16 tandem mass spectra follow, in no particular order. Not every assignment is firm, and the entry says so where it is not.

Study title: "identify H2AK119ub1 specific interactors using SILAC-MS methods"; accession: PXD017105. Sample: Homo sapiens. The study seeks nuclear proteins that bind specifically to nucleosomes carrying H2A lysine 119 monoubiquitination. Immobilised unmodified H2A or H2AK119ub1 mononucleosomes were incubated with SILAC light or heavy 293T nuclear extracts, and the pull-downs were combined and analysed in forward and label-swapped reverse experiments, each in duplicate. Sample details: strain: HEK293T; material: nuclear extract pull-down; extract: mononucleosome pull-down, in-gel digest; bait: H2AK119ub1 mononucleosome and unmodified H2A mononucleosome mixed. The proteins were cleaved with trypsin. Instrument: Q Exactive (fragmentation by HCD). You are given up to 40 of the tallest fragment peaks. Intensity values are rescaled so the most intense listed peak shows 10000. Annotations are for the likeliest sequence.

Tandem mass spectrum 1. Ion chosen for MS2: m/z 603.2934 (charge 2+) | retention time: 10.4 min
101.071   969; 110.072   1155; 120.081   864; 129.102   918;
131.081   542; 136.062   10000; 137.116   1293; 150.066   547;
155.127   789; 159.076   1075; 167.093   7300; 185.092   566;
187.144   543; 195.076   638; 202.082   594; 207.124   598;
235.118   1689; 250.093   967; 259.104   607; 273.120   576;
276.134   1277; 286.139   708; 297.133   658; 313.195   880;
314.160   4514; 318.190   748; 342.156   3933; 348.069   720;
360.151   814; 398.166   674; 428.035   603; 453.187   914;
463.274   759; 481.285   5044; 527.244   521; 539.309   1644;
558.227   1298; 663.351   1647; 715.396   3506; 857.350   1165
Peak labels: y1 = 155.127 | y3 = 313.195 | y5 = 481.285 | y7 = 715.396 | b2 = 159.076 | b3 = 273.120 | b4 = 360.151 | y1-H2O = 137.116 | y5-H2O = 463.274 | a2 = 131.081 | int. GNS = 259.104 | immonium H = 110.072
First choice: TGNSMPHPATGK[Label:13C(6)15N(2)]
Confidence in the match: 99%
Species: Homo sapiens
Measured neutral mass: 1204.572 Da

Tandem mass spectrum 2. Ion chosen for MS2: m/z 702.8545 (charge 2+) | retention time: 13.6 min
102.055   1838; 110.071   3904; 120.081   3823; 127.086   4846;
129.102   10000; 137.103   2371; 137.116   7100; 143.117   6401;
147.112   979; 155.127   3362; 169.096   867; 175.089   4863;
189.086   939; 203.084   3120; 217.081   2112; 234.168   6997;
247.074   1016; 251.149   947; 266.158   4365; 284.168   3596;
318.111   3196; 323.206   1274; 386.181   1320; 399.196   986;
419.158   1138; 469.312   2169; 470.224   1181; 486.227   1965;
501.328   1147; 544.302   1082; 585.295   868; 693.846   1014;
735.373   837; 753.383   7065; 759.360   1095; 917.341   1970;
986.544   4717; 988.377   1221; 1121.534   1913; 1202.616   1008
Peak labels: y1 = 155.127 | y2 = 284.168 | y3 = 399.196 | y4 = 486.227 | y5 = 585.295 | y7 = 753.383 | y9 = 986.544 | y10^2 = 544.302 | y11 = 1202.616 | b2 = 203.084 | b3 = 318.111 | b4 = 419.158 | b11 = 1121.534 | y1-H2O = 137.116 | y2-H2O = 266.158 | y7-H2O = 735.373 | a2 = 175.089 | prec-H2O^2 = 693.846 | int. PA = 169.096 | int. DT-CO = 189.086 | int. DT = 217.081 | int. PK[Label:13C(6)15N(2)] = 234.168 | int. MD = 247.074 | int. PAVSD = 470.224 | int. PK[Label:13C(6)15N(2)]PAV = 501.328 | immonium E = 102.055
First choice: AMDTPK[Label:13C(6)15N(2)]PAVSDEK[Label:13C(6)15N(2)]
Confidence in the match: 99%
Species: Homo sapiens
Measured neutral mass: 1403.694 Da

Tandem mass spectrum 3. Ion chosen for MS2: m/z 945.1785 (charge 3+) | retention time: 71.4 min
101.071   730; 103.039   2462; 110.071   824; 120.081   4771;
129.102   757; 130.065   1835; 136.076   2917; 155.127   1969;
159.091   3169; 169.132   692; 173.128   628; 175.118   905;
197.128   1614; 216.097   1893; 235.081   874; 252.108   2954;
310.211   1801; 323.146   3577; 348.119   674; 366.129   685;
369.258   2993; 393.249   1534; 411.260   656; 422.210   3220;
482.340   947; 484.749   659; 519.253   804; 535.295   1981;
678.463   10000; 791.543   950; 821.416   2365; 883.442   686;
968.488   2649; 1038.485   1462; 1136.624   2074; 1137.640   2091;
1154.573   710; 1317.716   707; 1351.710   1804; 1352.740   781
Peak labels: y1 = 155.127 | y3 = 369.258 | y4 = 482.340 | y6 = 678.463 | y7 = 791.543 | b2 = 252.108 | b3 = 323.146 | b4 = 422.210 | b5 = 535.295 | b8 = 821.416 | b9 = 968.488 | b9^2 = 484.749 | b11 = 1154.573 | y25-NH3^2 = 1351.710 | b2-NH3 = 235.081 | b10-NH3 = 1038.485 | b10-H2O^2 = 519.253 | int. PV-CO = 169.132 | int. PV = 197.128 | int. TN = 216.097 | int. IPV = 310.211 | int. PVLT = 411.260 | immonium Q = 101.071 | immonium H = 110.071 | immonium F = 120.081
First choice: NHAVLTANFSVTNLSQTDEIPVLTLK[Label:13C(6)15N(2)]
Confidence in the match: 90%
Species: Homo sapiens
Measured neutral mass: 2832.514 Da

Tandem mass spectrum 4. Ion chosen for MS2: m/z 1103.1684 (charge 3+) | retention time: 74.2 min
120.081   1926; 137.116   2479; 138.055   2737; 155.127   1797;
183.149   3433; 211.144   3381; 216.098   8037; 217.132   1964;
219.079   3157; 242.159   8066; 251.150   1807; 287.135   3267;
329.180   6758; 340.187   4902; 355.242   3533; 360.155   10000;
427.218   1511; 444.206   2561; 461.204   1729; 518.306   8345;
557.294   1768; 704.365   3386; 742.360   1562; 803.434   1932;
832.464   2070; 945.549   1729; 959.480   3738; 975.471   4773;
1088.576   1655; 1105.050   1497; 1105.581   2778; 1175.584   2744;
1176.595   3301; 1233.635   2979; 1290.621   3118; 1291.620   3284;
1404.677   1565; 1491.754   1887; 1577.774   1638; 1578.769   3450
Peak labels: y1 = 155.127 | y2 = 242.159 | y3 = 355.242 | y4 = 518.306 | y7 = 832.464 | y8 = 945.549 | y9 = 1105.581 | y10 = 1233.635 | b2 = 219.079 | y1-H2O = 137.116 | int. SIQ = 329.180 | int. PFD = 360.155 | int. TPFD = 461.204 | immonium F = 120.081
First choice: AM[Oxidation]FESQSEDELTPFDMSIQC[Carbamidomethyl]IQSVYISK[Label:13C(6)15N(2)]
Confidence in the match: 80%
Other contenders: AMFESQSEDELTPFDM[Oxidation]SIQC[Carbamidomethyl]IQSVYISK[Label:13C(6)15N(2)] 10%
Species: Homo sapiens
Measured neutral mass: 3306.483 Da

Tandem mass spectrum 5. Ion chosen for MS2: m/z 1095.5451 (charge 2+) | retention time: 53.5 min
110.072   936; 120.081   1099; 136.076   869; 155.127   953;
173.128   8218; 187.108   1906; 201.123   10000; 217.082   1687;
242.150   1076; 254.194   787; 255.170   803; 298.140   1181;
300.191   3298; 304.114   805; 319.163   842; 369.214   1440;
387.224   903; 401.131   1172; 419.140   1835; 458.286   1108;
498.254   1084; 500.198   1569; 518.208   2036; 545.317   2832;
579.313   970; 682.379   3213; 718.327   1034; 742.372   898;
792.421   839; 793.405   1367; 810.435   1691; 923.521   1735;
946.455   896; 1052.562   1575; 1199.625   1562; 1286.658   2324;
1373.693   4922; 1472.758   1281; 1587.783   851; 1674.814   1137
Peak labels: y1 = 155.127 | y2 = 254.194 | y4 = 458.286 | y5 = 545.317 | y6 = 682.379 | y7 = 810.435 | y8 = 923.521 | y9 = 1052.562 | y10 = 1199.625 | y11 = 1286.658 | y12 = 1373.693 | y13 = 1472.758 | y14 = 1587.783 | y15 = 1674.814 | b2 = 201.123 | b3 = 300.191 | b4 = 387.224 | b7 = 718.327 | y7-H2O = 792.421 | y7-NH3 = 793.405 | b4-H2O = 369.214 | b5-H2O = 498.254 | a2 = 173.128 | int. VS = 187.108 | int. SE = 217.082 | int. IQ = 242.150 | int. SES = 304.114 | int. SESD = 419.140 | immonium H = 110.072 | immonium F = 120.081
First choice: SIVSESDVSSFEIQHSGFVK[Label:13C(6)15N(2)]
Confidence in the match: 99%
Species: Homo sapiens
Measured neutral mass: 2189.076 Da

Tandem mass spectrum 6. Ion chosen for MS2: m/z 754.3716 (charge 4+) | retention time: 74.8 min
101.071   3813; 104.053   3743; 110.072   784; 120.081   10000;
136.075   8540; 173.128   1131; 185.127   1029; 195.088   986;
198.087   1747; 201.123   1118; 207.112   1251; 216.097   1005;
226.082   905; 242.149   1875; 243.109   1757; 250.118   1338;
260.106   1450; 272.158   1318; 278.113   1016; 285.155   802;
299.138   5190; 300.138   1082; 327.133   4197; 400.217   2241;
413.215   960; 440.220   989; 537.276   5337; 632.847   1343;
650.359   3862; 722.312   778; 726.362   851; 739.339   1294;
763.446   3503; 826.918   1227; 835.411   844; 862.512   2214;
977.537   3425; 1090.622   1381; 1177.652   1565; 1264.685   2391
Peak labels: y1 = 185.127 | y2 = 272.158 | y3 = 400.217 | y4 = 537.276 | y5 = 650.359 | y6 = 763.446 | y7 = 862.512 | y8 = 977.537 | y9 = 1090.622 | y10 = 1177.652 | y11 = 1264.685 | y11^2 = 632.847 | b2 = 327.133 | b3 = 440.220 | b6 = 739.339 | y14-NH3^2 = 826.918 | b6-NH3 = 722.312 | a2 = 299.138 | int. SI-CO = 173.128 | int. QS-H2O = 198.087 | int. SI = 201.123 | int. QS = 216.097 | int. IQ = 242.149 | int. QN = 243.109 | int. NY-CO = 250.118 | int. MQ = 260.106 | int. NY = 278.113 | int. NGI = 285.155 | int. IQNG = 413.215 | immonium Q = 101.071 | immonium M = 104.053 | immonium H = 110.072 | immonium F = 120.081 | immonium Y = 136.075
First choice: YYIQNGIQSFMQNYSSIDVLLHQSR[Label:13C(6)15N(4)]
Confidence in the match: 99%
Species: Homo sapiens
Measured neutral mass: 3013.457 Da

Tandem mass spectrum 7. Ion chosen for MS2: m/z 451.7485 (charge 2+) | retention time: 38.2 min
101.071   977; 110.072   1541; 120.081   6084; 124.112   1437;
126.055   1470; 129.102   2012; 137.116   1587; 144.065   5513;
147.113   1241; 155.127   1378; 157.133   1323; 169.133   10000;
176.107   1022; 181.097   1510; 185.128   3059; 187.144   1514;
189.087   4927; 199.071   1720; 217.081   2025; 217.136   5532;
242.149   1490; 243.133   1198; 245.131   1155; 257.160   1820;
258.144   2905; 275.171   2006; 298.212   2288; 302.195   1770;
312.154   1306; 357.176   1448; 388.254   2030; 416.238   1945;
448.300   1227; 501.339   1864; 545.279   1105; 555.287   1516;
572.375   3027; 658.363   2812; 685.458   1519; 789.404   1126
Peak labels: y1 = 155.127 | y2 = 302.195 | y3 = 416.238 | y4 = 545.279 | y5 = 658.363 | y6 = 789.404 | b2 = 245.131 | y1-H2O = 137.116 | a2 = 217.136 | int. LEN = 357.176 | immonium F = 120.081
First choice: LMLENFK[Label:13C(6)15N(2)]
Confidence in the match: 99%
Species: Homo sapiens
Measured neutral mass: 901.482 Da

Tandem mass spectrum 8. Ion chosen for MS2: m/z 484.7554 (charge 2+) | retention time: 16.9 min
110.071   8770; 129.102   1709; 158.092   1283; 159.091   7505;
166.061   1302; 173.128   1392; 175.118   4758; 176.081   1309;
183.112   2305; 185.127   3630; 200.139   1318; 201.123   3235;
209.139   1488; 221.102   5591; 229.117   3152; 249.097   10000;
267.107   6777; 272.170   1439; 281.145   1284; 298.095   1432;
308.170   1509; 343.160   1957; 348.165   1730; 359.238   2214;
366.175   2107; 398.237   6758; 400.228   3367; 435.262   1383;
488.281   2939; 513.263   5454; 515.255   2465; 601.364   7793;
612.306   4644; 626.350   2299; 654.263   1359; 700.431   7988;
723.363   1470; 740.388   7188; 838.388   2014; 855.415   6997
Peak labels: y1 = 185.127 | y3 = 398.237 | y4 = 513.263 | y5 = 626.350 | y6 = 740.388 | y7 = 855.415 | b2 = 229.117 | b3 = 343.160 | y6-NH3 = 723.363 | y7-NH3 = 838.388 | a2 = 201.123
First choice: IDNLDVNR[Label:13C(6)15N(4)]
Confidence in the match: 99%
Species: Homo sapiens
Measured neutral mass: 967.496 Da

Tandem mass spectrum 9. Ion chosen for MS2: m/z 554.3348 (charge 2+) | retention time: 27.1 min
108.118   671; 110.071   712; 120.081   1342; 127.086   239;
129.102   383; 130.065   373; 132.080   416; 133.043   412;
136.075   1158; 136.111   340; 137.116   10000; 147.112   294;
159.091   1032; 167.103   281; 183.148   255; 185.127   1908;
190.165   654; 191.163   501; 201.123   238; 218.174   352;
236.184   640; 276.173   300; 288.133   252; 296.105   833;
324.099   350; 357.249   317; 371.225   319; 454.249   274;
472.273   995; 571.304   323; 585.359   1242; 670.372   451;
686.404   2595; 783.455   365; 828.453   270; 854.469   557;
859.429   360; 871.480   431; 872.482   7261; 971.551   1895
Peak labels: y1 = 185.127 | y3 = 371.225 | y4 = 472.273 | y5 = 585.359 | y6 = 686.404 | y7 = 872.482 | y8 = 971.551 | b2 = 236.184 | y7-H2O = 854.469 | b2-H2O = 218.174 | int. WT = 288.133 | immonium W = 159.091
First choice: K[Label:13C(6)15N(2)]VWTITSVR[Label:13C(6)15N(4)]
Confidence in the match: 99%
Species: Homo sapiens
Measured neutral mass: 1106.655 Da

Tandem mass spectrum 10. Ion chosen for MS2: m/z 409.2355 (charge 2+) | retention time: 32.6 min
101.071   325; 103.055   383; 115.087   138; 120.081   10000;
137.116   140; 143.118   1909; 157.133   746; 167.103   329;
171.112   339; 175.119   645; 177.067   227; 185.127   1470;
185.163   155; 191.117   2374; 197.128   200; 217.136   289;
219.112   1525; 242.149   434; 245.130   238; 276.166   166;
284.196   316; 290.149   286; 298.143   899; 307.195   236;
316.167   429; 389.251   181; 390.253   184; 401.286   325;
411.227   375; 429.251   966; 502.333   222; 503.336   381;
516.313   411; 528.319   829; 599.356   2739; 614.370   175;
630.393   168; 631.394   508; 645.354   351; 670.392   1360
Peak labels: y1 = 185.127 | y2 = 316.167 | y3 = 429.251 | y4 = 528.319 | y5 = 599.356 | y6 = 670.392 | b2 = 219.112 | b3 = 290.149 | a2 = 191.117 | int. AV-CO = 143.118 | int. AV = 171.112 | int. IM-CO = 217.136 | int. AAV = 242.149 | int. IM = 245.130 | int. AVI = 284.196 | immonium F = 120.081
First choice: FAAVIMR[Label:13C(6)15N(4)]
Confidence in the match: 99%
Measured neutral mass: 816.456 Da

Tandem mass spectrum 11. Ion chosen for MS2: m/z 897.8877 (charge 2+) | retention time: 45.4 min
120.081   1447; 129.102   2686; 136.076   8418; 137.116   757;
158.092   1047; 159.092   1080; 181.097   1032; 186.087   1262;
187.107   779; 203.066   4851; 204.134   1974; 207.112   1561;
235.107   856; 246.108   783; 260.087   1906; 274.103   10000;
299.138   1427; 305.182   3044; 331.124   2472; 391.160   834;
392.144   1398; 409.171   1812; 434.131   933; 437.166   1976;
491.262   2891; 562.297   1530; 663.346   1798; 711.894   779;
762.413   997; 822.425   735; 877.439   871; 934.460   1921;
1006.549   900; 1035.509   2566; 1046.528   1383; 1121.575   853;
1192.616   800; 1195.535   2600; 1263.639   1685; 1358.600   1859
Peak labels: none
First choice: no peptide assigned
Measured neutral mass: 1793.761 Da

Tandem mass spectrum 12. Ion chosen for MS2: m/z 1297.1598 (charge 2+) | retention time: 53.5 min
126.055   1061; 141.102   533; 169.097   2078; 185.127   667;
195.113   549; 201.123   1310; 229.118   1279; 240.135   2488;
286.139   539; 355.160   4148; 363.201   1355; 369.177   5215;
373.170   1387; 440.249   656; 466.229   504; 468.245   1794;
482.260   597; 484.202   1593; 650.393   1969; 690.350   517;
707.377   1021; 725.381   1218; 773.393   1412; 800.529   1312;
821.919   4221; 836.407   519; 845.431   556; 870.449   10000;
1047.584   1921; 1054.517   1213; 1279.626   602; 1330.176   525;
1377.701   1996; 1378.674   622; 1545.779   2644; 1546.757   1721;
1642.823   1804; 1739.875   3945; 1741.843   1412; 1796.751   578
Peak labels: y1 = 185.127 | y5 = 650.393 | y12 = 1377.701 | y14 = 1545.779 | y14^2 = 773.393 | y15 = 1642.823 | y15^2 = 821.919 | y16 = 1739.875 | y16^2 = 870.449 | y20^2 = 1054.517 | b2 = 229.118 | b3 = 286.139 | b4 = 373.170 | b8 = 725.381 | b4-H2O = 355.160 | b5-H2O = 468.245 | b8-H2O = 707.377 | b9-H2O = 836.407 | a2 = 201.123 | int. PA-CO = 141.102 | int. PA = 169.097 | int. PP = 195.113 | int. PAA = 240.135 | int. PPPA = 363.201 | int. PAAE = 369.177 | int. PAAEP = 466.229
First choice: DLGSLPAAEPPPAPESGLEDK[Label:13C(6)15N(2)]LSER[Label:13C(6)15N(4)]
Confidence in the match: 90%
Species: Homo sapiens
Measured neutral mass: 2592.305 Da

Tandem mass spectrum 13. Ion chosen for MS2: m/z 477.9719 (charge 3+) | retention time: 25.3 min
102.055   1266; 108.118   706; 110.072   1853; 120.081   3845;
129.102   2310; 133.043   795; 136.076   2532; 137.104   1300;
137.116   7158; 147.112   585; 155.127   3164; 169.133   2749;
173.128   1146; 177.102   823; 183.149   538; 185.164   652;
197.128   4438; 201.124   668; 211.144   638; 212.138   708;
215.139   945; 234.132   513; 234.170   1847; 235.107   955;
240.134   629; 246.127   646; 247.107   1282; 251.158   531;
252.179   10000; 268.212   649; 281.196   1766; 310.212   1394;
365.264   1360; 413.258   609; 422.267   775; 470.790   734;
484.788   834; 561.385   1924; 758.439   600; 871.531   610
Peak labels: y1 = 155.127 | y2 = 252.179 | y3 = 365.264 | y5 = 561.385 | y5^2 = 281.196 | b6 = 758.439 | b7 = 871.531 | b8^2 = 484.788 | y1-H2O = 137.116 | y2-H2O = 234.170 | int. LPV = 310.212 | immonium E = 102.055
First choice: K[Label:13C(6)15N(2)]LNK[Label:13C(6)15N(2)]EELPVIPK[Label:13C(6)15N(2)]
Confidence in the match: 98%
Species: Homo sapiens
Measured neutral mass: 1430.894 Da

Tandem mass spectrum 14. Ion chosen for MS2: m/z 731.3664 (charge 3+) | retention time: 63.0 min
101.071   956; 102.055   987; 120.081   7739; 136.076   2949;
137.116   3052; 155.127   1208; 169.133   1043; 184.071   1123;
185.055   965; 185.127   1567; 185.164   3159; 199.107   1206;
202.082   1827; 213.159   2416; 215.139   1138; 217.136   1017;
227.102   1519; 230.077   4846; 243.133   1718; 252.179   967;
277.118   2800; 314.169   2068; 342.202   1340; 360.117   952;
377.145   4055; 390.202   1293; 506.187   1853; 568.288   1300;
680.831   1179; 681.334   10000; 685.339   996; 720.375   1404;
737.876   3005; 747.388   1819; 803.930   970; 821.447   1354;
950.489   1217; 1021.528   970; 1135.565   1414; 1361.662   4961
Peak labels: y1 = 185.127 | y2 = 314.169 | y5 = 685.339 | y6 = 821.447 | y7 = 950.489 | y8 = 1021.528 | y9 = 1135.565 | y9^2 = 568.288 | y11 = 1361.662 | y11^2 = 681.334 | y12^2 = 737.876 | b2 = 230.077 | b3 = 377.145 | b4 = 506.187 | b3-NH3 = 360.117 | a2 = 202.082 | int. IV-CO = 185.164 | int. PE-CO = 199.107 | int. IV = 213.159 | int. EI-CO = 215.139 | int. PE = 227.102 | int. EI = 243.133 | int. FE = 277.118 | int. EIV = 342.202 | int. FEI = 390.202 | immonium E = 102.055 | immonium F = 120.081
First choice: NDFEIVLPENAEK[Label:13C(6)15N(2)]ELEER[Label:13C(6)15N(4)]
Confidence in the match: 99%
Species: Homo sapiens
Measured neutral mass: 2191.077 Da

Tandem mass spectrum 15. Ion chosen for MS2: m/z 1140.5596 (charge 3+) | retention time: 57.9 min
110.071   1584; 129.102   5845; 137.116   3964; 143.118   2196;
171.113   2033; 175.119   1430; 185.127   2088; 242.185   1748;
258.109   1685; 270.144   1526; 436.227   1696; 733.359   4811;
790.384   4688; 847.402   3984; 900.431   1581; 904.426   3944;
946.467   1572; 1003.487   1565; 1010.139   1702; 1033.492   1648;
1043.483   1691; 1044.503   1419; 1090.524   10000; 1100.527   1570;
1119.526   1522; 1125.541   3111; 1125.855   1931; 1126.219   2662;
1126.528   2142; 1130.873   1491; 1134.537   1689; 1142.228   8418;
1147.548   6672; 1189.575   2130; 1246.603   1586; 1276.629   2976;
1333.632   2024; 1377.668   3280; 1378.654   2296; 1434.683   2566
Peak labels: y1 = 175.119 | y3 = 436.227 | y6 = 733.359 | y7 = 847.402 | y8 = 946.467 | y9 = 1033.492 | y10 = 1090.524 | y11 = 1189.575 | y12 = 1276.629 | y13 = 1377.668 | y23^2 = 1147.548 | b2 = 242.185 | int. AEG = 258.109 | immonium H = 110.071
First choice: LKTEQGGAH[Carbamidomethyl]FSVSSLAEGSVTSVGSVNPAENFR
Confidence in the match: 15%
Other contenders: LKTEQGGAHFSVSSLAE[Carbamidomethyl]GSVTSVGSVNPAENFR 10%; LKTE[Carbamidomethyl]QGGAHFSVSSLAEGSVTSVGSVNPAENFR 10%
Measured neutral mass: 3418.657 Da

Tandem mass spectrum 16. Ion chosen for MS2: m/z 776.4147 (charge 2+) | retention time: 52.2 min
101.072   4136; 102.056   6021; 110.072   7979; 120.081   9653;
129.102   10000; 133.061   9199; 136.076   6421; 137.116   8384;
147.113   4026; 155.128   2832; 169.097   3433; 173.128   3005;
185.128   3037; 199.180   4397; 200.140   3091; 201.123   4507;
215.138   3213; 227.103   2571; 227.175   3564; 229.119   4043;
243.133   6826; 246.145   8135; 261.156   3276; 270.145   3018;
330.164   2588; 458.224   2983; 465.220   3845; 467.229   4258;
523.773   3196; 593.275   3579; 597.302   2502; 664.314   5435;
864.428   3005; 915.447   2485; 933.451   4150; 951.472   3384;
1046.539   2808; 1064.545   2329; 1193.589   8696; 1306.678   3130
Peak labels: y1 = 133.061 | y2 = 246.145 | b4 = 465.220 | b5 = 593.275 | b6 = 664.314 | b8 = 864.428 | b9 = 951.472 | b10 = 1064.545 | b11 = 1193.589 | b11^2 = 597.302 | b12 = 1306.678 | y2-NH3 = 229.119 | b9-H2O = 933.451 | b9-H2O^2 = 467.229 | b10-H2O = 1046.539 | b10-H2O^2 = 523.773 | int. LS-CO = 173.128 | int. AL = 185.128 | int. LL-CO = 199.180 | int. LS = 201.123 | int. LE-CO = 215.138 | int. LL = 227.175 | int. LE = 243.133 | int. SLE = 330.164 | immonium Q = 101.072 | immonium E = 102.056 | immonium H = 110.072
First choice: AQHQQALSSLELLN
Confidence in the match: 90%
Species: Homo sapiens
Measured neutral mass: 1550.815 Da